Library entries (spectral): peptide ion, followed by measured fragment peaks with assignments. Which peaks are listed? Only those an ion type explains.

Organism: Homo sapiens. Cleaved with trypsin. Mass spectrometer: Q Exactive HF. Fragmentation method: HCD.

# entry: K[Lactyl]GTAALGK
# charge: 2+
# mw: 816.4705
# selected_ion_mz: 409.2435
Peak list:
• 617.362 100 y7
• 599.350 20 y7-H2O
• 560.345 44 y6
• 501.273 14 b5
• 483.260 20 b5-H2O
• 459.293 23 y5
• 430.231 13 b4
• 400.241 20 p-H2O(2+)
• 388.256 29 y4
• 359.194 22 b3
• 341.182 15 b3-H2O
• 317.219 44 y3
• 301.152 35 internal GTAA
• 258.146 42 b2
• 244.130 18 internal TAA
• 230.150 26 y5(2+)
• 230.114 7 internal GTA
• 212.103 8 internal GTA-H2O
• 204.135 94 y2
$$$$
Assignment confidence: fairly confident